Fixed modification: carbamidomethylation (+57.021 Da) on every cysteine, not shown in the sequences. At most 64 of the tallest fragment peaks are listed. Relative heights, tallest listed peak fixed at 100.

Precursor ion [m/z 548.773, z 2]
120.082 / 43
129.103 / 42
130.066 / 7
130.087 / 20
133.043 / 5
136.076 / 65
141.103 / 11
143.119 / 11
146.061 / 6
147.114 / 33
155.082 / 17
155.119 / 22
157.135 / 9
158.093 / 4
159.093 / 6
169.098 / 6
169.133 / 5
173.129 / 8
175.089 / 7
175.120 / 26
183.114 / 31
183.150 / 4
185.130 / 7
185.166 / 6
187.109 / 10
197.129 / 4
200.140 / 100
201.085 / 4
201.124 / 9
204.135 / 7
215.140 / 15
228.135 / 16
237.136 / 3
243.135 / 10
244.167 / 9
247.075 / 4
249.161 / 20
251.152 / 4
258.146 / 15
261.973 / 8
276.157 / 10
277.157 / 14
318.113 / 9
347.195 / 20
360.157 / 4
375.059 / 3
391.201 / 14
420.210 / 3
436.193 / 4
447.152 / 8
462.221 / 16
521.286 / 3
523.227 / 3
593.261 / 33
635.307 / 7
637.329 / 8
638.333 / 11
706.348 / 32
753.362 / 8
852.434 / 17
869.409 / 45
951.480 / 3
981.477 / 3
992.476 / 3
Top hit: NLYIMDAEK
Confidence in the match: secure
Chemical formula: C48H77N11O16S | Explained intensity: 56% | Bond coverage: 7 of 8 | Measured neutral mass: 1095.531 Da
Fragment assignments: y1-H2O 129.103; y1-NH3 130.087; imm(Y) 136.076; y1 147.114; a2 200.140; b2 228.135; internal MD 247.075; internal LY-CO 249.161; y2-H2O 258.146; y2 276.157; internal LY 277.157; internal MDA 318.113; y3 347.195; b3 391.201; y4 462.221; internal LYIM 521.286; internal YIMD 523.227; y5 593.261; y6 706.348; y7 869.409

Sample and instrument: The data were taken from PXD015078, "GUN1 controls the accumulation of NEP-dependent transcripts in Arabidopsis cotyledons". Sample species: Arabidopsis thaliana. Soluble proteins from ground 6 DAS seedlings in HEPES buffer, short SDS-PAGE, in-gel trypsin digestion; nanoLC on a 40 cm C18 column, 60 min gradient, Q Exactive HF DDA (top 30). Experimental condition: strain: Col-0; genotype: wild type; material: seedlings (cotyledons); treatment: none (no lincomycin); time: 6 days after sowing; extract: soluble protein fraction. Proteolysis: trypsin.